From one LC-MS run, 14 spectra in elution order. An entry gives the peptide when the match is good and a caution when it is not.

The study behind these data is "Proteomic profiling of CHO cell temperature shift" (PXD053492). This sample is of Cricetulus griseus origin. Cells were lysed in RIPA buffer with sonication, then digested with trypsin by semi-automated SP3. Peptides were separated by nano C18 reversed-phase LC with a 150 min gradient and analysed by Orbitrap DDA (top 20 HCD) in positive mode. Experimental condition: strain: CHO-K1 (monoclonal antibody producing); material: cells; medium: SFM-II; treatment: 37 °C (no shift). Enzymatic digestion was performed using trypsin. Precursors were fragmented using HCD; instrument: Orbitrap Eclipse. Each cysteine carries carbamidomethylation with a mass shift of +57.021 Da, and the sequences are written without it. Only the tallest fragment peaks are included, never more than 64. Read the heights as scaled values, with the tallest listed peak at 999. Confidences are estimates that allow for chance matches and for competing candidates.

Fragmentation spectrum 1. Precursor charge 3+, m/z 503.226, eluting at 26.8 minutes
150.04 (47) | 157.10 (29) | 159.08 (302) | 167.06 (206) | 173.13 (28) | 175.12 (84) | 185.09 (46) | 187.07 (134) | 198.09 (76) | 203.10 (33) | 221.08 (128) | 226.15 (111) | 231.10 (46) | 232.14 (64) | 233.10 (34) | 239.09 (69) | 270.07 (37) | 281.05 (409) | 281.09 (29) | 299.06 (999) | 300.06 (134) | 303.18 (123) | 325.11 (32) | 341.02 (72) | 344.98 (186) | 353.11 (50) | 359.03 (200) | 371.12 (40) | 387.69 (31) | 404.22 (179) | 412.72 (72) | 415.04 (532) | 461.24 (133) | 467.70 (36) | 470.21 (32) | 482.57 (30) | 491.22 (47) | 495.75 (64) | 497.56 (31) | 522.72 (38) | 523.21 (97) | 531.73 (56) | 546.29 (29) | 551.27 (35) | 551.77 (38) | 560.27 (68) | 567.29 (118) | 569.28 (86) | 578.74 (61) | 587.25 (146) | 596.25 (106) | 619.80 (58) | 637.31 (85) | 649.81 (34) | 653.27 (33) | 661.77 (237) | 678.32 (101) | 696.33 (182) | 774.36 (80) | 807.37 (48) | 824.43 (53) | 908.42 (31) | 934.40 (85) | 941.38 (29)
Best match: N(-17.03)GDTESPKEYTAGR
Certainty: 70%
Peak assignments:
175.12,y1
232.14,y2
303.18,y3
404.22,y4
567.29,y5
696.33,y6
824.43,y7
412.72,y7(2+)
461.24,y8(2+)
569.28,y10(2+)
619.80,y11(2+)
270.07,b3
371.12,b4
941.38,b9
678.32,y6-18
495.75,y9-18(2+)
560.27,y10-18(2+)
353.11,b4-18

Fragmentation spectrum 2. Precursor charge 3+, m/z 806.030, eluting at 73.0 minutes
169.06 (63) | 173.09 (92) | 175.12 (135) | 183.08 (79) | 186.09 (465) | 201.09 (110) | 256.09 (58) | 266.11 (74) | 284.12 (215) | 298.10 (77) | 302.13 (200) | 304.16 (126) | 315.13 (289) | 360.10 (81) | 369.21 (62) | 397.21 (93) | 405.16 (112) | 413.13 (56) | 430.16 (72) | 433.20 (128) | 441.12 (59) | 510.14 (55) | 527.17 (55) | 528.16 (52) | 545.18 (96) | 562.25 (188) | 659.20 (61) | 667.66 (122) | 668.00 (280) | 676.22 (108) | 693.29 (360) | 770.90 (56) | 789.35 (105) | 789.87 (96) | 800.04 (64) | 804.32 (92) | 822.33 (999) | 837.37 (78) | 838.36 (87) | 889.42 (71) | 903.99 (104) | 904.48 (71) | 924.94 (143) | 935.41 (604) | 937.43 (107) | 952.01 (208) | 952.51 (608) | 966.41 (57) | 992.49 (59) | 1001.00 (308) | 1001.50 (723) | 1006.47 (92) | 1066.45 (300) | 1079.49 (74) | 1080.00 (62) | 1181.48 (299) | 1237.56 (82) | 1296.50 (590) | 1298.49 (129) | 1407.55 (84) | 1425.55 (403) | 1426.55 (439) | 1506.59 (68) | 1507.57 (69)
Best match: CPFYAAQ(+0.98)PDKGTLEGSNCPFR
Certainty: 55%
Other possibilities: CPFYAAQPDKGTLEGSNCPFR isolated at M+1 5%
Peak assignments (first sequence):
175.12,y1
837.37,y7
966.41,y8
1079.49,y9
1237.56,y11
889.42,y16(2+)
924.94,y17(2+)
1006.47,y18(2+)
1080.00,y19(2+)
405.16,b3
562.25,y4-17
822.33,b7-17
800.04,parent-18(3+)

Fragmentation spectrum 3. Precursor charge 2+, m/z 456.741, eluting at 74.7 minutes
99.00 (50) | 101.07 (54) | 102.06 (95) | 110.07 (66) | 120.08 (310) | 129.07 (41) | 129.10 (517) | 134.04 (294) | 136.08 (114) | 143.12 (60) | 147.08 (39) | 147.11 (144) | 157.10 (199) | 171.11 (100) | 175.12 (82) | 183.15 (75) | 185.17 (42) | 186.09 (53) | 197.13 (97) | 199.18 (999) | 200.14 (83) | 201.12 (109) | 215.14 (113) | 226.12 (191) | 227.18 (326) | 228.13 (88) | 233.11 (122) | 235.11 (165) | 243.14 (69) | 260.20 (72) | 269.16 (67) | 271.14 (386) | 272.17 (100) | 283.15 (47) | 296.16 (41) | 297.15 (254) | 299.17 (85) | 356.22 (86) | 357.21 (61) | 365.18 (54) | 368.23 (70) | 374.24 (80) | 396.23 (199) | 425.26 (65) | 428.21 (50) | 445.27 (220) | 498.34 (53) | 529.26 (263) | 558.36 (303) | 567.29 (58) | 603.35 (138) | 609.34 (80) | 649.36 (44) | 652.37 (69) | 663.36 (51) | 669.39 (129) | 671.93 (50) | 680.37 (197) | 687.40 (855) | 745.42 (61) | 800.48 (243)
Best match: GVNLPGAAVD
Certainty: 99%
Peak assignments:
134.04,y1
233.11,y2
529.26,y6
157.10,b2
271.14,b3
680.37,b8
129.10,a2
652.37,a8
226.12,PGA internal
297.15,PGAA internal
299.17,GAAV internal
396.23,PGAAV internal

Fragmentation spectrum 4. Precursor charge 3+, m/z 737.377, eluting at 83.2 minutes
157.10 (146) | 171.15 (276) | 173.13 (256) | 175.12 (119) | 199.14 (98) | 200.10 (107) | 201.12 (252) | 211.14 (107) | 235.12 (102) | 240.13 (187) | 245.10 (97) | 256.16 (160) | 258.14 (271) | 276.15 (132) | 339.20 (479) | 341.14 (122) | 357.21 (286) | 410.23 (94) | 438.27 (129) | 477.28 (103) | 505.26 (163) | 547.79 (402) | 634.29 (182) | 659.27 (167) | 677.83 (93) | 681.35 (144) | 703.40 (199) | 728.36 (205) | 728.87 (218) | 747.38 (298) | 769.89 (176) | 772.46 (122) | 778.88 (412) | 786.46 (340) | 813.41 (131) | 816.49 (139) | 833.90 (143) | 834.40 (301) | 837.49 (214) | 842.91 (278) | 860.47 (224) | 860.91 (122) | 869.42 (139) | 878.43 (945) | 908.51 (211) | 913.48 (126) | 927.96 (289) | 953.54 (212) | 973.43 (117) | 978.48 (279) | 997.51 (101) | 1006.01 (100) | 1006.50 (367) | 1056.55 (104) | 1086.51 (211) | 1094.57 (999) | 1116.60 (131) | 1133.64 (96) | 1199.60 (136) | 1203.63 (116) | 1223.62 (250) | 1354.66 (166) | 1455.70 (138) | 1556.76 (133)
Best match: VVGESLSPALHLQ(+0.98)LEESTGSR
Certainty: 75%
Peak assignments:
175.12,y1
878.43,y8
769.89,y14(2+)
813.41,y15(2+)
913.48,y17(2+)
1006.50,y19(2+)
199.14,b2
256.16,b3
953.54,b10
997.51,y19-18(2+)
171.15,a2

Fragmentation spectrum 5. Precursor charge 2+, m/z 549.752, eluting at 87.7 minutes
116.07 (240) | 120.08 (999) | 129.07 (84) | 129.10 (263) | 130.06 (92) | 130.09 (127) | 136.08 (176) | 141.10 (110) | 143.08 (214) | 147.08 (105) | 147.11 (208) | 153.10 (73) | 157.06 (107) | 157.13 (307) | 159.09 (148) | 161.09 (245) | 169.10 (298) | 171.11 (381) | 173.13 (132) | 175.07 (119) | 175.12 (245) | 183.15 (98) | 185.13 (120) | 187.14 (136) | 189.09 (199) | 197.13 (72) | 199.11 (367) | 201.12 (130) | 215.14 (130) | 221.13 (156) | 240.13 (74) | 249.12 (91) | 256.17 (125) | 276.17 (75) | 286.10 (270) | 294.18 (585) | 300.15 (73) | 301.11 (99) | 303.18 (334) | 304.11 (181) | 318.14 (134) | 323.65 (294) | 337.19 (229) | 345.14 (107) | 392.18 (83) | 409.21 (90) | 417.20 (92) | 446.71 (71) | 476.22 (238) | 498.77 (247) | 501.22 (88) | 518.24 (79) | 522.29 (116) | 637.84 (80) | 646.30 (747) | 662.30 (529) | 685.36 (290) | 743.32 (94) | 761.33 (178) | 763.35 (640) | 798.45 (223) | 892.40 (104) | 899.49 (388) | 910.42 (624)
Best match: STFTWWDR
Certainty: 99%
Peak assignments:
175.12,y1
476.22,y3
662.30,y4
763.35,y5
910.42,y6
189.09,b2
892.40,y6-18
446.71,y6-18(2+)
318.14,b3-18
161.09,a2
120.08,Imm-F
159.09,Imm-W

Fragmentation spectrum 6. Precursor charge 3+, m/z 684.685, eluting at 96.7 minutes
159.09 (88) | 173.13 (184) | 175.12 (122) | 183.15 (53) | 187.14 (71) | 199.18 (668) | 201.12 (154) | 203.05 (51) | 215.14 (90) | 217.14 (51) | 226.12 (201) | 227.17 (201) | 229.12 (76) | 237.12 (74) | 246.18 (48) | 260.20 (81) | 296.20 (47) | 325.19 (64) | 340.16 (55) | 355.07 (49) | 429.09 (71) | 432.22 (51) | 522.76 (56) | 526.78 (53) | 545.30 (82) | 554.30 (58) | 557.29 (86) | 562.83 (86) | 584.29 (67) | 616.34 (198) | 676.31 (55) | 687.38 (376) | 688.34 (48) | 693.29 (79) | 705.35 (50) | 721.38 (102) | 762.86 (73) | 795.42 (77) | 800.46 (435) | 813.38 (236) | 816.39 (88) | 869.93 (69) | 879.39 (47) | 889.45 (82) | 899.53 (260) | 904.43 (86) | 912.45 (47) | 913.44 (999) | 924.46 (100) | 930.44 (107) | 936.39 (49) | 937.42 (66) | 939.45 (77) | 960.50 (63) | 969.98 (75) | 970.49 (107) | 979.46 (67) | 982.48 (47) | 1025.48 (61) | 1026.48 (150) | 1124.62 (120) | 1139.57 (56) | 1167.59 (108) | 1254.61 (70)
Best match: LISLTDENALAGNEELTVK, carrying a sodium ion in place of a proton (+21.982 Da) at an undetermined site
Certainty: 90%
Peak assignments:
246.18,y2
889.45,y8
960.50,y9
705.35,y13(2+)
762.86,y14(2+)
813.38,y15(2+)
869.93,y16(2+)
913.44,y17(2+)
969.98,y18(2+)
227.17,b2
979.46,b9
904.43,y17-18(2+)
296.20,b3-18
199.18,a2
970.49,y18(2+) 13C

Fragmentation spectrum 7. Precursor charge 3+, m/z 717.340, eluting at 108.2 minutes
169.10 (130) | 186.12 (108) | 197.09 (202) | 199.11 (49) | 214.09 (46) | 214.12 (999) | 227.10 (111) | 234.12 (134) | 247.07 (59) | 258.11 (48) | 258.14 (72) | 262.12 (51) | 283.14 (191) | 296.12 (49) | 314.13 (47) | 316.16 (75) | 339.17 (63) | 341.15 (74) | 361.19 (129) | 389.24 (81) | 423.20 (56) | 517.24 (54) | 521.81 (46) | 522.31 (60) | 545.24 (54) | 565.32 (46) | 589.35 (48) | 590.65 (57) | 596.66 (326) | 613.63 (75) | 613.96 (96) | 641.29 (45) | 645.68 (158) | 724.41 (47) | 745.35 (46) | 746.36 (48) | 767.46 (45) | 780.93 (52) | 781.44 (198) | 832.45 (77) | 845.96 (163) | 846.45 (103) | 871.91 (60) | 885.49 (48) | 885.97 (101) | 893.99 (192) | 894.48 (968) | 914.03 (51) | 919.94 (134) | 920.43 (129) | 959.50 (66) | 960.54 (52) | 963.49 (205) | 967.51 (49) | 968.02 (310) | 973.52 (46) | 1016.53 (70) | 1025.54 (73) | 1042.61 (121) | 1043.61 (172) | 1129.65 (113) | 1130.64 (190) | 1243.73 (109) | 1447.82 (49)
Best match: FYPSEWQTFMDSLQNKK isolated at M+1
Certainty: 60%
Peak assignments:
832.45,y7
963.49,y8
919.94,y15(2+)
613.63,y15(3+)
283.14,a2
613.96,y15(3+) 13C

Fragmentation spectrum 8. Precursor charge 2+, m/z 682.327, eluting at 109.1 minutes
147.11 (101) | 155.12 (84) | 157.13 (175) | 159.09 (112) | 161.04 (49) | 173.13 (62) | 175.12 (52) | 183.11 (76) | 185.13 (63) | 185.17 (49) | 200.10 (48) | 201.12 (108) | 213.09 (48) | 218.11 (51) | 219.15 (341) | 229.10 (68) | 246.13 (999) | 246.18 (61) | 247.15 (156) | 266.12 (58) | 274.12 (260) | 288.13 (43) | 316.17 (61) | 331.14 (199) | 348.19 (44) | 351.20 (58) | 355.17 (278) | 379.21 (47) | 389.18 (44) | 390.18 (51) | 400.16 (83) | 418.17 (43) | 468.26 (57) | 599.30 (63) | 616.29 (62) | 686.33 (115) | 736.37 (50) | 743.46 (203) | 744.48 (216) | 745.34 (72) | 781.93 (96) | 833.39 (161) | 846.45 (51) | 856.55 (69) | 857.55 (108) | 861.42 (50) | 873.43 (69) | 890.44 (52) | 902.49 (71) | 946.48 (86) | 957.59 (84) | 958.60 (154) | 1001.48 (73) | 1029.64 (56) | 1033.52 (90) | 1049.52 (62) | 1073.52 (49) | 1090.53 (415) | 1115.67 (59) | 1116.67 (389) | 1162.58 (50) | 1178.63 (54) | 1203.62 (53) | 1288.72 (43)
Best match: CLGSLFSMLHQA
Certainty: 99%
Peak assignments:
218.11,y2
355.17,y3
468.26,y4
599.30,y5
686.33,y6
833.39,y7
946.48,y8
1033.52,y9
1090.53,y10
1203.62,y11
274.12,b2
331.14,b3
418.17,b4
200.10,y2-18
1073.52,y10-17
400.16,b4-18
246.13,a2
390.18,a4
173.13,SL-28 internal
183.11,SL-18 internal
201.12,SL internal
266.12,HQ internal
348.19,SLF internal
379.21,LHQ internal

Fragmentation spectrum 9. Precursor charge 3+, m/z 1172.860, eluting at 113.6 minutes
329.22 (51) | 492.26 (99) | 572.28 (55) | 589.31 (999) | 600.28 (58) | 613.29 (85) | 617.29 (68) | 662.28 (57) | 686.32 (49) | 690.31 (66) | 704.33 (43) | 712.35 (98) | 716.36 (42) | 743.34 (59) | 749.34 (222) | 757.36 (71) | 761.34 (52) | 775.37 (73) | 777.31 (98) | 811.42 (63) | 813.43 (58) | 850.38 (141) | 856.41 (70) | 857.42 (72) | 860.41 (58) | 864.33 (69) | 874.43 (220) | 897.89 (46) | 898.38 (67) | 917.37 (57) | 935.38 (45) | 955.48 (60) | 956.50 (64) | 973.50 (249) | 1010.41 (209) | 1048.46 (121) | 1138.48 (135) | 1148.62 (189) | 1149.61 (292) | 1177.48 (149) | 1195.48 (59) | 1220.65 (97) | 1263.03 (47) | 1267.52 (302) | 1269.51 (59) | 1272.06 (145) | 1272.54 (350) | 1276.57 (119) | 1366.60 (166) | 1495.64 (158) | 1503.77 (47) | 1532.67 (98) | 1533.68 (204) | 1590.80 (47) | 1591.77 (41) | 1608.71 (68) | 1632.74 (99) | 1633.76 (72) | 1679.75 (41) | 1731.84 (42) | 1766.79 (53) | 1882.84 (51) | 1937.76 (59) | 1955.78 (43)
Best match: VSGISMDIAVPDYTGQDSALEVEQCTCPPGYR isolated at M+1
Certainty: 85%
Peak assignments:
492.26,y4
589.31,y5
749.34,y6
850.38,y7
1010.41,y8
1138.48,y9
1267.52,y10
1366.60,y11
1495.64,y12
1608.71,y13
1679.75,y14
1766.79,y15
1272.06,y22(2+)
690.31,b7
874.43,b9
973.50,b10
572.28,y5-17
1263.03,y22-18(2+)
856.41,b9-18
955.48,b10-18
662.28,PDYTGQ internal
857.42,b9-18 13C

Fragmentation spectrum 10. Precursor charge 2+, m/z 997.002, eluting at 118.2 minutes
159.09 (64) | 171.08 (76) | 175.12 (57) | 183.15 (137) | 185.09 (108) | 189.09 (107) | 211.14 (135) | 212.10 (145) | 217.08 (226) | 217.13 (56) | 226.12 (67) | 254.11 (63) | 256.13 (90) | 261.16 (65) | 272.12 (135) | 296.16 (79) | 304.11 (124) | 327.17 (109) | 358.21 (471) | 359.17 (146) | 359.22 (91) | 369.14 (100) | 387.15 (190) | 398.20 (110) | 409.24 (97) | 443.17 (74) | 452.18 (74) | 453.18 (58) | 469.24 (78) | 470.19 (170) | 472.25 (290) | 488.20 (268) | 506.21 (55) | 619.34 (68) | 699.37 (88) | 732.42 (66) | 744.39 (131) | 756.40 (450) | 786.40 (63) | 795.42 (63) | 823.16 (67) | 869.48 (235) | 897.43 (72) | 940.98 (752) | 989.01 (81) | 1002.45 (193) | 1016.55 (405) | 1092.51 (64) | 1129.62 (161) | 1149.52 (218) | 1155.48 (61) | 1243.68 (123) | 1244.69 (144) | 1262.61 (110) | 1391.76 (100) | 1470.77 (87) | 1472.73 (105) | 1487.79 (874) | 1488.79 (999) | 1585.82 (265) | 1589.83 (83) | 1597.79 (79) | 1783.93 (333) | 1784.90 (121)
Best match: SESTTPFNLFIGNLNPNK
Certainty: 99%
Peak assignments:
261.16,y2
358.21,y3
472.25,y4
699.37,y6
756.40,y7
869.48,y8
1016.55,y9
1129.62,y10
1243.68,y11
1487.79,y13
744.39,y13(2+)
217.08,b2
304.11,b3
506.21,b5
1470.77,y13-17
786.40,y14-17(2+)
387.15,b4-18
488.20,b5-18
189.09,a2
212.10,NP internal
1244.69,y11 13C
1488.79,y13 13C

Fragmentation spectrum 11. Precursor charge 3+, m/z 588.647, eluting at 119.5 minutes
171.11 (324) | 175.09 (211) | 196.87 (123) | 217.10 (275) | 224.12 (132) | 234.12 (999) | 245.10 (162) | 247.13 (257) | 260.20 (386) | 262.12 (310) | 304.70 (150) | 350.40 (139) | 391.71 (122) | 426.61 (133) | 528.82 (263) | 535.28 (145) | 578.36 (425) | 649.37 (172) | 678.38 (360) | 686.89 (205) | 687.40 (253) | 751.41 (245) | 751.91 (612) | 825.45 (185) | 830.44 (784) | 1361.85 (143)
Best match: NFEW(+31.99)VADRVELLLK
Certainty: 40%
Peak assignments:
260.20,y2
528.82,y9(2+)
578.36,y10(2+)
687.40,y11(2+)
751.91,y12(2+)
825.45,y13(2+)
262.12,b2
678.38,y11-18(2+)
245.10,b2-17
234.12,a2
171.11,VA internal

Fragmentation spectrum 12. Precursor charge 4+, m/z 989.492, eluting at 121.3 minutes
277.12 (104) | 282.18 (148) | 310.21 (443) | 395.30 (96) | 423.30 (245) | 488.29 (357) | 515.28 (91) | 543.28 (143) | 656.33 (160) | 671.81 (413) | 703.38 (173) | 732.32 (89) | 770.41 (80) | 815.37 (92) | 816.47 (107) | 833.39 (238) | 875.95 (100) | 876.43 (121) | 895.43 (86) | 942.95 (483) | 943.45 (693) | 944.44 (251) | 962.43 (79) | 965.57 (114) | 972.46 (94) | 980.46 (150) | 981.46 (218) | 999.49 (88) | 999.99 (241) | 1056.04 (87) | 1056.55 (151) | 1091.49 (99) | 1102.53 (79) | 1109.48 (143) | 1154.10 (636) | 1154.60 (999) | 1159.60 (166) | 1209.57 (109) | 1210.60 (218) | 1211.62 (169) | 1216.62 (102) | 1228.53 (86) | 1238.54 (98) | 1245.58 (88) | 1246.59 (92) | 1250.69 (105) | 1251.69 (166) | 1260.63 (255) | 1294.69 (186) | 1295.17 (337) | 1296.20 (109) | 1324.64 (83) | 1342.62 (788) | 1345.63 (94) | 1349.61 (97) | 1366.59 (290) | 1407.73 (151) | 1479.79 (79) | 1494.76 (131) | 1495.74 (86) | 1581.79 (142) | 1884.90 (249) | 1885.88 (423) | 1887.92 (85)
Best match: SGSVQTCIFEEQPALPVLLPTSSGLPPGWEEKQDEK isolated at M+1
Certainty: 90%
Peak assignments:
1091.49,y8
1245.58,y10
1342.62,y11
671.81,y11(2+)
1884.90,y17
942.95,y17(2+)
999.49,y18(2+)
1056.04,y19(2+)
1154.10,y21(2+)
1294.69,y24(2+)
833.39,b8
980.46,b9
1109.48,b10
1238.54,b11
1366.59,b12
1228.53,y10-17
815.37,b8-18
962.43,b9-18
282.18,PAL internal
310.21,LPV internal
423.30,LPVL internal
543.28,PTSSGL internal
943.45,y17(2+) 13C
981.46,b9 13C
999.99,y18(2+) 13C
1056.55,y19(2+) 13C
1154.60,y21(2+) 13C

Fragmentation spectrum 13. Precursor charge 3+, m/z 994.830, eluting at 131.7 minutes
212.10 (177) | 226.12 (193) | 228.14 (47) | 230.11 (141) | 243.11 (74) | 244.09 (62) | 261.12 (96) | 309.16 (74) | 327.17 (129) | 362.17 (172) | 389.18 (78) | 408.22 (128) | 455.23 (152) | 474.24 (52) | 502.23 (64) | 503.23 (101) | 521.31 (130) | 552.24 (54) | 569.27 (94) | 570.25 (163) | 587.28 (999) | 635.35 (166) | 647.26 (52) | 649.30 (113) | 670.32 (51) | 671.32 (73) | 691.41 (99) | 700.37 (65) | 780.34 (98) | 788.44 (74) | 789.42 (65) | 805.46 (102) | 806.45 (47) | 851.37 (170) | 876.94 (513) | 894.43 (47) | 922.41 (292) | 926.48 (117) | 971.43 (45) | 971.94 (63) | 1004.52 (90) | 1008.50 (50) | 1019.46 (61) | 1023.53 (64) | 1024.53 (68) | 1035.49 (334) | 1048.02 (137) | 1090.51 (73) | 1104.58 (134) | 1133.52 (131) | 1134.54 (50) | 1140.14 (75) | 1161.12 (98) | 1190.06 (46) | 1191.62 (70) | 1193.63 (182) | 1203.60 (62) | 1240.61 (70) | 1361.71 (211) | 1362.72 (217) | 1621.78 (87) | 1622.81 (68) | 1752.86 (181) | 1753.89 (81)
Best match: AVPNPVINPYQPAPPSGYFMAAIPQTQN
Certainty: 90%
Peak assignments:
261.12,y2
362.17,y3
587.28,y5
700.37,y6
1621.78,y15
691.41,b7
805.46,b8
1193.63,b11
1361.71,b13
243.11,y2-18
244.09,y2-17
569.27,y5-18
570.25,y5-17
788.44,b8-17
309.16,PNP internal
327.17,PQT internal
389.18,PYQ internal
408.22,VPNP internal
455.23,PQTQ internal
502.23,PPSGY internal
503.23,NPYQ internal
521.31,PNPVI internal
635.35,PNPVIN internal
649.30,PPSGYF internal
1362.72,b13 13C

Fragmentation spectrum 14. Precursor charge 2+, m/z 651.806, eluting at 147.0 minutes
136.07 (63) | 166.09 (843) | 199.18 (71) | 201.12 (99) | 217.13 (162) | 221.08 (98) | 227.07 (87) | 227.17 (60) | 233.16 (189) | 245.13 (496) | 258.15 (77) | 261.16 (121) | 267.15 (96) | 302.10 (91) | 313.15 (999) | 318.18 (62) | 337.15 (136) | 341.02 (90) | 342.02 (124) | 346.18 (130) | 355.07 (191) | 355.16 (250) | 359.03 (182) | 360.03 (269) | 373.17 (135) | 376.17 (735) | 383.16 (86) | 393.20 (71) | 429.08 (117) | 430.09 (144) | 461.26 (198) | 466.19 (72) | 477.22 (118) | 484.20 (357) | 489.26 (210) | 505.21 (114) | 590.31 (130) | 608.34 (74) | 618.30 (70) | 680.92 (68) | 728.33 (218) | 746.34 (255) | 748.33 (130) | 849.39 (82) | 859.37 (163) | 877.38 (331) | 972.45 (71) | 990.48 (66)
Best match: EDGVTPFMIFF
Certainty: 99%
Peak assignments:
166.09,y1
313.15,y2
302.10,b3
746.34,b7
877.38,b8
227.07,b2-18
383.16,b4-18
484.20,b5-18
728.33,b7-18
859.37,b8-18
972.45,b9-18
258.15,GVT internal
346.18,TPF internal
373.17,DGVT internal
376.17,PFM internal
477.22,TPFM internal
489.26,PFMI internal